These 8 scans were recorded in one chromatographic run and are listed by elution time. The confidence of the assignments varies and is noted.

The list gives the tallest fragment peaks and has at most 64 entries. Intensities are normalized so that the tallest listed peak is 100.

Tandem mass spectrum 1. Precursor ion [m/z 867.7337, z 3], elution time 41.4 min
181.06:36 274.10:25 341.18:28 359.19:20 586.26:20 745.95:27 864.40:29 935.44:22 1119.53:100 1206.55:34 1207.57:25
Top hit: ESGLPEEHSSLTQSPSANSENSVSK (prob. 60%)
What each peak is: y(8) = 864.40, y(9) = 935.44, y(11) = 1119.53, y(12) = 1206.55, b(3) = 274.10

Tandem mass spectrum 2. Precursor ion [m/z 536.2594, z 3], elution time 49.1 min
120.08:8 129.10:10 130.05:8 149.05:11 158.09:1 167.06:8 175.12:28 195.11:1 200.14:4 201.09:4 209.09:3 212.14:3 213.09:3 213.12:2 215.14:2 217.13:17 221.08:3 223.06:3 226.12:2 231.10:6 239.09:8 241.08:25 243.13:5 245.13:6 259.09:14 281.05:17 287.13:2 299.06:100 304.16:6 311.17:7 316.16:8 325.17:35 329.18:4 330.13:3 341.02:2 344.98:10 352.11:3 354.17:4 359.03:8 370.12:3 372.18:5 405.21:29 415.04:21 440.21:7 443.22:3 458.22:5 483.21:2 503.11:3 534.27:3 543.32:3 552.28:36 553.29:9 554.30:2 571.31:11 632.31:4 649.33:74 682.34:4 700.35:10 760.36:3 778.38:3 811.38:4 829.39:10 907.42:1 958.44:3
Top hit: KAEELEEEPFTER (prob. 99%)
Modified residues: none | Matched intensity: 63%
What each peak is: y(1) = 175.12, y(2) = 304.16, y(3) = 405.21, y(4) = 552.28, y(5) = 649.33, y(5)(2+) = 325.17, y(6) = 778.38, y(7) = 907.42, b(2) = 200.14, b(3) = 329.18, b(4) = 458.22, b(5) = 571.31, b(6) = 700.35, b(7) = 829.39, b(8) = 958.44, y(1)-17 = 158.09, y(2)-17 = 287.13, y(4)-18 = 534.27, y(5)-17 = 632.31, y(5)-18(2+) = 316.16, y(6)-18 = 760.36, b(3)-18 = 311.17, b(4)-18 = 440.21, b(6)-18 = 682.34, b(7)-18 = 811.38, a(5) = 543.32, int AE = 201.09, int TE-18 = 213.09, int EL-28 = 215.14, int PF-28 = 217.13, int TE = 231.10, int EE-18 = 241.08, int EL = 243.13, int PF = 245.13, int EE = 259.09, int AEE = 330.13, int EEL-18 = 354.17, int EEL = 372.18, int AEEL = 443.22, F immonium = 120.08

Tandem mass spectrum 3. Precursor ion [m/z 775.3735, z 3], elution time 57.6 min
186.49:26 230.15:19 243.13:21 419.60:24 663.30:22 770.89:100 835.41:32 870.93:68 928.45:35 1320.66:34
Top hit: EPLEDAEANVVGSEAEQPQRR (prob. 60%)
What each peak is: y(14)(2+) = 770.89, y(15)(2+) = 835.41, y(16)(2+) = 870.93, y(17)(2+) = 928.45, int LE = 243.13

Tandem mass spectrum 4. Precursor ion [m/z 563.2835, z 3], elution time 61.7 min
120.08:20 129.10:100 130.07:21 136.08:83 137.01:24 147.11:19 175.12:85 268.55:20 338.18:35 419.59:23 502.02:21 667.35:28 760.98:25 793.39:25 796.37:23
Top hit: ALRSDSYVELSEYR (prob. 90%)
Modified residues: none | Matched intensity: 51% | Source protein: Nuclear cap-binding protein subunit 2 (Ncbp2, B1WC40)
What each peak is: y(1) = 175.12, y(2) = 338.18, y(5) = 667.35, y(6) = 796.37, b(7) = 793.39, Y immonium = 136.08

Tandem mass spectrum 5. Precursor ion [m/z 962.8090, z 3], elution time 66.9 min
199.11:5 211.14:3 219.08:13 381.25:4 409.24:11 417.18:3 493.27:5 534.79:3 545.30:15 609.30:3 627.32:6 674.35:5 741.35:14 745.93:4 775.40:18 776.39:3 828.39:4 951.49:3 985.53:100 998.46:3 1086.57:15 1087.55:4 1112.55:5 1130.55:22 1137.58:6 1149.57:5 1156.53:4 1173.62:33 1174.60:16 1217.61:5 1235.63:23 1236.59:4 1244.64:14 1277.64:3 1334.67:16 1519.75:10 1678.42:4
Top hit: M[Oxidation]APTPIPTRSPSDSSTASTPITEQIER (prob. 90%)
Modified residues: oxidation on M1 | Matched intensity: 79% | Source protein: Drebrin (Dbn1, Q07266)
What each peak is: y(4) = 545.30, y(5) = 674.35, y(6) = 775.40, y(8) = 985.53, y(8)(2+) = 493.27, y(9) = 1086.57, y(10) = 1173.62, y(11) = 1244.64, y(14) = 1519.75, y(21)(2+) = 1130.55, y(23)(2+) = 1235.63, y(25)(2+) = 1334.67, b(2) = 219.08, b(4) = 417.18, b(6) = 627.32, b(10)(2+) = 534.79, y(24)-17(2+) = 1277.64, b(6)-18 = 609.30, int PT = 199.11, int PI = 211.14, int PTPI = 409.24

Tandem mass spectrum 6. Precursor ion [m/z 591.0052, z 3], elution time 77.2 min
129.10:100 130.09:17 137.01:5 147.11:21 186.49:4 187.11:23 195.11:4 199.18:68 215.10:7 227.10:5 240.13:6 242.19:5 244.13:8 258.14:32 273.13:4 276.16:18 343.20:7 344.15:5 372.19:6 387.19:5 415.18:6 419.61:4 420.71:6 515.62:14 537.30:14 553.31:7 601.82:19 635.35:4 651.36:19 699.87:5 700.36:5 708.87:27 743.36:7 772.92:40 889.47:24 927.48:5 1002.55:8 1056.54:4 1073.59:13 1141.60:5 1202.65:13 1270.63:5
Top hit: LLKDVEALSQRLEEK (prob. 99%)
Modified residues: none | Matched intensity: 88% | Source protein: Myosin-10 (Myh10, Q9JLT0)
What each peak is: y(1) = 147.11, y(2) = 276.16, y(7) = 889.47, y(8) = 1002.55, y(9) = 1073.59, y(9)(2+) = 537.30, y(10) = 1202.65, y(10)(2+) = 601.82, y(11)(2+) = 651.36, y(12)(2+) = 708.87, y(13)(2+) = 772.92, y(13)(3+) = 515.62, y(14)(3+) = 553.31, y(1)-18 = 129.10, y(1)-17 = 130.09, y(2)-18 = 258.14, y(3)-18 = 387.19, y(12)-18(2+) = 699.87, y(12)-17(2+) = 700.36, a(2) = 199.18, int DV-28 = 187.11, int DV = 215.10, int LK = 242.19, int KD = 244.13, int KDV = 343.20, int DVE = 344.15, int DVEA = 415.18

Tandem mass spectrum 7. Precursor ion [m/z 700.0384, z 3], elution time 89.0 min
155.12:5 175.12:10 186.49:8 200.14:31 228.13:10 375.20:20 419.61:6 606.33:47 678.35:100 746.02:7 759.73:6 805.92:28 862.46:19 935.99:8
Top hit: NLFIGNLDHSVSEVELRR (prob. 90%)
Modified residues: none | Matched intensity: 57%
What each peak is: y(1) = 175.12, y(10)(2+) = 606.33, y(14)(2+) = 805.92, y(15)(2+) = 862.46, y(16)(2+) = 935.99, b(2) = 228.13, b(3) = 375.20, a(2) = 200.14

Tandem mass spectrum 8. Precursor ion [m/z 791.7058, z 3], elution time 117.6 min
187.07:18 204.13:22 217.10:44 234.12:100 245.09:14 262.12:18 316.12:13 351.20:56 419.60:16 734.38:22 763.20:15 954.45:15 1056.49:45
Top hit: NFGEEVDDENLRELFSQFGK (prob. 60%)
What each peak is: y(2) = 204.13, y(3) = 351.20, y(12)(2+) = 734.38, y(18)(2+) = 1056.49, b(2) = 262.12, y(16)-18(2+) = 954.45, b(2)-17 = 245.09, a(2) = 234.12, int GE = 187.07, int GEE = 316.12

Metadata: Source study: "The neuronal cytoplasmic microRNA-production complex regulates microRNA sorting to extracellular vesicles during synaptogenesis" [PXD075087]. Taxonomy: Rattus norvegicus. Proteomics of TRBP immunoprecipitates from rat primary neurons at 7 days in vitro, to find TRBP-interacting RNA-binding proteins. The study links TRBP to microRNA sorting into extracellular vesicles. Only TRBP immunoprecipitation runs are shown here. Rat primary neurons lysed at 7DIV, immunoprecipitated with anti-TRBP antibody on protein G beads, on-bead trypsin digestion, C18 cleanup, nanoLC on Q Exactive Plus (140 min gradient, top10 DDA). The peptides result from digestion with trypsin. What were the spectra measured on? Q Exactive Plus.